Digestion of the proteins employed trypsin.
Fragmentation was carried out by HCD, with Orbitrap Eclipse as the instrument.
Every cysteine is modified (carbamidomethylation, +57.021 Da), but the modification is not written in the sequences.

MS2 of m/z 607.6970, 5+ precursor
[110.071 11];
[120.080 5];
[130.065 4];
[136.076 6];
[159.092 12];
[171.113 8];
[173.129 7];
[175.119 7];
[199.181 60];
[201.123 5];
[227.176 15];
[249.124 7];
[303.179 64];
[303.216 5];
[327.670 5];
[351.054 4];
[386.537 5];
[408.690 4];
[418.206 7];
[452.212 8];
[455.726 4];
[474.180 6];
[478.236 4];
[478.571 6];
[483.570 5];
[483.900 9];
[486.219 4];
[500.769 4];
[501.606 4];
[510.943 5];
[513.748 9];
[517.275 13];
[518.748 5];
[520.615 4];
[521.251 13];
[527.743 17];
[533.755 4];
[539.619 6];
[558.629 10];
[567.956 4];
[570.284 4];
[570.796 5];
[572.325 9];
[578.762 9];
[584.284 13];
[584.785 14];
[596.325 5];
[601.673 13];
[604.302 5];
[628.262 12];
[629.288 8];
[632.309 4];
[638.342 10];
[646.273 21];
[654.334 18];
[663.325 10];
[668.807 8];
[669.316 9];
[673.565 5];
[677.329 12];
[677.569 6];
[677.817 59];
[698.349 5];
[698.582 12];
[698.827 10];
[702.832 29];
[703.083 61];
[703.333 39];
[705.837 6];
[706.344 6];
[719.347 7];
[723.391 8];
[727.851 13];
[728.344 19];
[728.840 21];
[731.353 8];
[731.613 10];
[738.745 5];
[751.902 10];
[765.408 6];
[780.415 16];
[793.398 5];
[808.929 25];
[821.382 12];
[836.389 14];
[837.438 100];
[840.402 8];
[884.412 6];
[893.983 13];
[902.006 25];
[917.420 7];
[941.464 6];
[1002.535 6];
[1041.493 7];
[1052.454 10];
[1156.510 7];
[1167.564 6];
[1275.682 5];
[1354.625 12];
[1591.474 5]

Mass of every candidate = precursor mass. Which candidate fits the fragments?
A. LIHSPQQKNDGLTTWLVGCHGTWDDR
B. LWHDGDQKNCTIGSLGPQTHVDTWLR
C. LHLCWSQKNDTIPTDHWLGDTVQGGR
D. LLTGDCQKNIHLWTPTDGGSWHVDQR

D, i.e. LLTGDCQKNIHLWTPTDGGSWHVDQR. Per candidate, the matched b and y ions number 2 for A, 1 for B, 4 for C and 19 for D.

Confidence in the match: probable, 95%
Fragment matches:
ion	m/z
y2	303.179
a2	199.181
y12^2	677.817
b19^3	703.333
y13^2 isotope	728.840
y13^2	728.344
y5	654.334
b2	227.176
y9^2	521.251
y4	517.275
imm(W)	159.092
y14^2	821.382
y12	1354.625
imm(H)	110.071
y10^2	578.762
y11^2	629.288
y12^3	452.212
y6	840.402
y12-H2O^2	668.807
y1	175.119
y10	1156.510
y3	418.206
y9	1041.493
y5^2	327.670
parent-NH3^5	604.302
b11-NH3^2	632.309